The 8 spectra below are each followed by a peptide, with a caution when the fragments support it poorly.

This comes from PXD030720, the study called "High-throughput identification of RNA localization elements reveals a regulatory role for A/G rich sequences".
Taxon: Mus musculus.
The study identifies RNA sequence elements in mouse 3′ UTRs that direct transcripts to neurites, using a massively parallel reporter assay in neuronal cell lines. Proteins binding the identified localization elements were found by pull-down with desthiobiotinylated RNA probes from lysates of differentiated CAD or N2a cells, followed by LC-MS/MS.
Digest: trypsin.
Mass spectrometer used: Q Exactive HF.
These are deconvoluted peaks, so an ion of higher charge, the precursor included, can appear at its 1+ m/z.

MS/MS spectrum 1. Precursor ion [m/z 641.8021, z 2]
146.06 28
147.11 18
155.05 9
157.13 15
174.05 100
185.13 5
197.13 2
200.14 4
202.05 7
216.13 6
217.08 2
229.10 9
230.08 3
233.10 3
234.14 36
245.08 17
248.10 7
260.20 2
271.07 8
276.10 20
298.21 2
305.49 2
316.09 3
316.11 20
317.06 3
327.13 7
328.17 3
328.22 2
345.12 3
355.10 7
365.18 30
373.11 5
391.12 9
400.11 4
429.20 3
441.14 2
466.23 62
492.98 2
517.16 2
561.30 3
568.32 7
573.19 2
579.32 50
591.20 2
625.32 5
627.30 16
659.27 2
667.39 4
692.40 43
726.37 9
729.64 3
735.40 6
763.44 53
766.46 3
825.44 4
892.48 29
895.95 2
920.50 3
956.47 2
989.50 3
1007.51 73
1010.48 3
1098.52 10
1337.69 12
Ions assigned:
mz,ion
147.11,y1 +K
234.14,y2 +S
365.18,y3 +M
466.23,y4 +T
579.32,y5 +L
692.40,y6 +L
763.44,y7 +A
892.48,y8 +E
1007.51,y9 +D
276.10,b2 +GW[Dioxidation]
391.12,b3 +D
591.20,b5 +EA
216.13,y2-18
561.30,y5-18
989.50,y9-18
373.11,b3-18
573.19,b5-18
248.10,a2
157.13,internal AL-28
185.13,internal AL
217.08,internal DE-28
233.10,internal TM
245.08,internal DE
298.21,internal ALL
316.11,internal DEA
328.22,internal LLT
429.20,internal DEAL
Ranking: {"GW[Dioxidation]DEALLTMSK": 0.90}
Elemental formula: C55H87N13O20S; Error: -1.1 ppm; Explained intensity: 63%; Observed mass: 1281.590 Da

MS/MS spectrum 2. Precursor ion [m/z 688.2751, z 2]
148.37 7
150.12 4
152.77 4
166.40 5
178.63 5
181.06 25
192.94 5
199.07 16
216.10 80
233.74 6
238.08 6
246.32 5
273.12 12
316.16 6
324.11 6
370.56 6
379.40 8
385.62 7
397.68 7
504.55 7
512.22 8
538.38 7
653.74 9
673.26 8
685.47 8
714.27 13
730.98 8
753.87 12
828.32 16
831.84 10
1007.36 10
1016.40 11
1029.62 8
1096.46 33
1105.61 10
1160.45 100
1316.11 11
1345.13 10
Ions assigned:
mz,ion
512.22,y3 +W[Dioxidation]M[Oxidation]K
714.27,y5 +SD
828.32,y6 +N
1016.40,y8 +TS
1160.45,y10 +GS
216.10,b2 +SQ
273.12,b3 +G
1096.46,y10-64
199.07,b2-17
Ranking: {"SQGSTSNSDW[Dioxidation]M[Oxidation]K": 0.90}
Elemental formula: C53H82N16O25S; Error: -0.1 ppm; Explained intensity: 56%; Observed mass: 1374.536 Da

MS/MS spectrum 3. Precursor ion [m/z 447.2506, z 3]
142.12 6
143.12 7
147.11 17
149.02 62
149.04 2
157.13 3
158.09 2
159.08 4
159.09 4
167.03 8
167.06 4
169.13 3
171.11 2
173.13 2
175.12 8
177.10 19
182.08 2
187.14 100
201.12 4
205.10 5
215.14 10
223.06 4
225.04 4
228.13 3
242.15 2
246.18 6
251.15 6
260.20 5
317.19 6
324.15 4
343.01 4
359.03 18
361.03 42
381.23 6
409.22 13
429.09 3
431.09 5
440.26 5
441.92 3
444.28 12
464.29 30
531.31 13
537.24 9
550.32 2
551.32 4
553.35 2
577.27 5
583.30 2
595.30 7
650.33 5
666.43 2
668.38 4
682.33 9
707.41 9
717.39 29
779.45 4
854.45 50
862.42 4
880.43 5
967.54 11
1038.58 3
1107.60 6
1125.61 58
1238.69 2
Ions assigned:
mz,ion
147.11,y1 +K
246.18,y2 +V
444.28,y4 +PT
531.31,y5 +S
717.39,y6 +W
854.45,y7 +H
967.54,y8 +L
1038.58,y9 +A
1125.61,y10 +S
1238.69,y11 +I
215.14,b2 +TI
1107.60,y10-18
187.14,a2
159.08,internal SA
173.13,internal IS-28
201.12,internal IS
251.15,internal LH
324.15,internal HW
409.22,internal SALH
159.09,W immonium
Ranking: {"TISALHWSPTVK": 0.99}
Elemental formula: C62H98N16O17; Error: +0.3 ppm; Explained intensity: 51%; Observed mass: 1338.730 Da

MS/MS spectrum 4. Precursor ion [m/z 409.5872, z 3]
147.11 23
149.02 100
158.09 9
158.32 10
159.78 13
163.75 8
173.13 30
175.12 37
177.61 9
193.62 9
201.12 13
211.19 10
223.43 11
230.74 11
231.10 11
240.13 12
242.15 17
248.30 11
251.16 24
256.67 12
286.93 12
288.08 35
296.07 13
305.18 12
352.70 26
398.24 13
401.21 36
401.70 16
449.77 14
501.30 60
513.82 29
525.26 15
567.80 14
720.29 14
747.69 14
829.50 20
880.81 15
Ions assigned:
mz,ion
147.11,y1 +K
305.18,y3 +AS
501.30,y5 +PV
251.16,y5^2
449.77,y9^2
513.82,y10^2 +K
201.12,b2 +SL
193.62,y4-18^2
242.15,y5-18^2
173.13,a2
398.24,internal KPAT
Ranking: {"SLKPATKPVASK": 0.80, "other": 0.20}
Observed mass: 1225.740 Da

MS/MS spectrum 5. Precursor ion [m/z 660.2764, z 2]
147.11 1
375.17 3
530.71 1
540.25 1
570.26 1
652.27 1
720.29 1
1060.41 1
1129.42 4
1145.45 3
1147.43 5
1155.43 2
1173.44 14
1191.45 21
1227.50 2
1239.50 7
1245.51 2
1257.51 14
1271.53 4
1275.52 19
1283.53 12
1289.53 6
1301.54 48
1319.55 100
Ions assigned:
mz,ion
147.11,y1 +K
1060.41,y10
530.71,y10^2
1191.45,y11 +M
375.17,b3 +KMD
1173.44,b11
1155.43,b11-18
1145.45,a11
1319.55,parent
Ranking: {"KMDETDASSAVK, carrying a calcium ion in place of two protons (+37.947 Da) at an undetermined site": 0.40, "other": 0.60}
Observed mass: 1318.538 Da

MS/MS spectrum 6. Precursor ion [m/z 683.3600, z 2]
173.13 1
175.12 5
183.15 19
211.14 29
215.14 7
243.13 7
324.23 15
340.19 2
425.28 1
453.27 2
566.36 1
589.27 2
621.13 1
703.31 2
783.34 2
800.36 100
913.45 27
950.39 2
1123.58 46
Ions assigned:
mz,ion
175.12,y1 +R
589.27,y5
703.31,y6 +N
800.36,y7 +P
913.45,y8 +L
1123.58,y10 +PI
243.13,b2 +IE
340.19,b3 +P
453.27,b4 +I
566.36,b5 +L
783.34,y7-17
215.14,a2
425.28,a4
183.15,internal PI-28
211.14,internal PI
324.23,internal PIL
Ranking: {"IEPILPNGNQDR": 0.75, "other": 0.25}
Observed mass: 1364.705 Da

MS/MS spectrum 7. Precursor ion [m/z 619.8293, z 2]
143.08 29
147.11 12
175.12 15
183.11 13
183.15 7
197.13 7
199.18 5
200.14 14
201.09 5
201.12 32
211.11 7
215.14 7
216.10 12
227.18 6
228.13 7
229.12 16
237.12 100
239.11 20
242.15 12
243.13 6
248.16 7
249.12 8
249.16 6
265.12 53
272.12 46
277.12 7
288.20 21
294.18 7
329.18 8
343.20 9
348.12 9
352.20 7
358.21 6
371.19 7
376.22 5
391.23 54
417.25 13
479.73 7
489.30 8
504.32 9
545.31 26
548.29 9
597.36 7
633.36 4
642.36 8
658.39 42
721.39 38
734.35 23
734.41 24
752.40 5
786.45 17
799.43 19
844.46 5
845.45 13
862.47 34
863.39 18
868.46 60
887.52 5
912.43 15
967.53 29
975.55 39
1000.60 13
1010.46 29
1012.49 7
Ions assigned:
mz,ion
147.11,y1 +K
248.16,y2 +T
376.22,y3 +Q
489.30,y4 +L
721.39,y6 +TM
868.46,y7 +F
967.53,y8 +V
143.08,b2 +AA
272.12,b3 +E
371.19,b4 +V
358.21,y3-18
352.20,y6-18^2
343.20,a4
Ranking: {"AAEVFTMLQTK": 0.90}
Elemental formula: C55H91N13O17S; Error: +5.2 ppm; Explained intensity: 24%; Observed mass: 1237.644 Da

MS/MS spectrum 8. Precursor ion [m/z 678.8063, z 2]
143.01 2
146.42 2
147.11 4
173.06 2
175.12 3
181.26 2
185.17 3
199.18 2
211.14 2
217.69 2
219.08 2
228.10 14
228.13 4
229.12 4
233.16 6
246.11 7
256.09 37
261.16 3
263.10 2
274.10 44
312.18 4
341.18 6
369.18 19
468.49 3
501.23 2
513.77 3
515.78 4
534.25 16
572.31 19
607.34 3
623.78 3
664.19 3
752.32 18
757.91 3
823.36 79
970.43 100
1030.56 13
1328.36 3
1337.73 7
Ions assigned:
mz,ion
147.11,y1 +K
752.32,y6
970.43,y8 +FA
173.06,b2 +DG
274.10,b3 +T
534.25,b5 +LF
823.36,b7 +AW[Dioxidation]
256.09,b3-18
369.18,b4-18
246.11,a3
233.16,internal LF-28
261.16,internal LF
Ranking: {"DGTLFAW[Dioxidation]SNGEK": 0.90}
Elemental formula: C59H85N15O22; Error: -1.0 ppm; Explained intensity: 74%; Observed mass: 1355.598 Da